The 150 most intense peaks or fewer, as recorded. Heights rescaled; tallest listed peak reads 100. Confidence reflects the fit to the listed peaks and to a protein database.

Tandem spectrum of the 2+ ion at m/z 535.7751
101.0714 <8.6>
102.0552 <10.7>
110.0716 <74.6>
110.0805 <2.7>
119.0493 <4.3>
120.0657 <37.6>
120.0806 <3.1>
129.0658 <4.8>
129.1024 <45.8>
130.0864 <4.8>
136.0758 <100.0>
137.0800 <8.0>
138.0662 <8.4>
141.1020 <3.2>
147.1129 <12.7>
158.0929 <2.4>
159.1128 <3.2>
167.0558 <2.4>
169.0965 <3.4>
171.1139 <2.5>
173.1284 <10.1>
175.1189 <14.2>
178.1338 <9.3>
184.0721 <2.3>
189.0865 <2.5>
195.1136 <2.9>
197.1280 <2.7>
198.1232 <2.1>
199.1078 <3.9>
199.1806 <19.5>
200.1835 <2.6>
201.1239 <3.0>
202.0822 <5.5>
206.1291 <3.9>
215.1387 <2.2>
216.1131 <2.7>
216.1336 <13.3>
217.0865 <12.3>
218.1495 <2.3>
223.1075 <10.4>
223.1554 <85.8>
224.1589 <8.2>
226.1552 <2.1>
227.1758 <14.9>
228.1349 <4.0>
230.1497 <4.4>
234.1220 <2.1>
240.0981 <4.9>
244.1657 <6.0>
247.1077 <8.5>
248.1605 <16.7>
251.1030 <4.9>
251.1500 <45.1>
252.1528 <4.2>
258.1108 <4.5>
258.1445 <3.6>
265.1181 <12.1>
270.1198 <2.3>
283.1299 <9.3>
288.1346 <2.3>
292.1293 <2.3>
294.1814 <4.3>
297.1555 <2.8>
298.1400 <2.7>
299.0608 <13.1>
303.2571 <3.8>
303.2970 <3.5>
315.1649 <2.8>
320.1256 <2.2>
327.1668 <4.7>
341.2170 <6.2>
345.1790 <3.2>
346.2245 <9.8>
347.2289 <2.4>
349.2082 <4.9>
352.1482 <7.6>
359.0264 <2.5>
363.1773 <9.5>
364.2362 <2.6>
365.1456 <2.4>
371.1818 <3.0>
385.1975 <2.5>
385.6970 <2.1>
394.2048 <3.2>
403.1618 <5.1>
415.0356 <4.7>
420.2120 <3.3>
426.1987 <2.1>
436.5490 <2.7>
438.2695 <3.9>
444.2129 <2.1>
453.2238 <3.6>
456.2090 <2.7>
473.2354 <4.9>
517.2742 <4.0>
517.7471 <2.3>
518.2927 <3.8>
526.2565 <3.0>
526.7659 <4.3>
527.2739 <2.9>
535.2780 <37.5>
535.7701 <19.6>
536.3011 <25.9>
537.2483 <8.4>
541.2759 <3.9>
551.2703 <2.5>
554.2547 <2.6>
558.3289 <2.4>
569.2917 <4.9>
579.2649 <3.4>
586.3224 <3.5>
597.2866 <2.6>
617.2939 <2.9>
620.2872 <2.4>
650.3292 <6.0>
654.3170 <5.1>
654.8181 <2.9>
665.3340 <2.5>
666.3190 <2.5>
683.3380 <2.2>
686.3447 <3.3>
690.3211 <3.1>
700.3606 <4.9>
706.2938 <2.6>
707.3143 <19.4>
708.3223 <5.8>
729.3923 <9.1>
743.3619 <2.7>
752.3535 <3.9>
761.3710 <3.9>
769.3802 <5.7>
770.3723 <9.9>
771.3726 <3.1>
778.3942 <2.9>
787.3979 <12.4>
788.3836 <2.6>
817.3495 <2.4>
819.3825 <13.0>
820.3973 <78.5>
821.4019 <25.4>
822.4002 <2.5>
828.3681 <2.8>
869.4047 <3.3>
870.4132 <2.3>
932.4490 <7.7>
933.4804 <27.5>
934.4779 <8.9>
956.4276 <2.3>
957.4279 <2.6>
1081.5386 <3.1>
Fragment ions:
ion	m/z
y1	175.1189
y3	363.1773
y5	620.2872
y6	707.3143
y7	820.3973
y8	933.4804
b2	251.1500
b3	364.2362
y1-NH3	158.0929
b3-H2O	346.2245
a2	223.1554
prec-H2O++	526.7659
prec++	535.7701
imm. Q	101.0714
imm. E	102.0552
imm. H	110.0716
a2 M+1	224.1589
b2 M+1	252.1528
b3-H2O M+1	347.2289
y6 M+1	708.3223
y7 M+1	821.4019
y7 M+2	822.4002
y8 M+1	934.4779
Match: HILSQEGMR, probability 0.95
Molecular formula: C44H75N15O14S
Calculated mass: 1069.5339 Da
Precursor error: +1.7 ppm
Matched intensity: 36%
Backbone bonds with an ion: 6 of 8
Protein: Mitochondrial adenyl nucleotide antiporter SLC25A23 (SLC25A23, Q9BV35)
Position in protein: 424-432
Measured neutral mass: 1069.536 Da
Stretches of unproven order: Q5-E6, G7-M8

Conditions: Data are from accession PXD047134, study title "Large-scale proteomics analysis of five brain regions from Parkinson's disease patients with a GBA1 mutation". Sample: Homo sapiens. Sample conditions: material: brain tissue; clinical group: idiopathic Parkinson's disease. Enzyme used for proteolysis: trypsin. Instrument used: Q Exactive HF. Fragmentation used: HCD.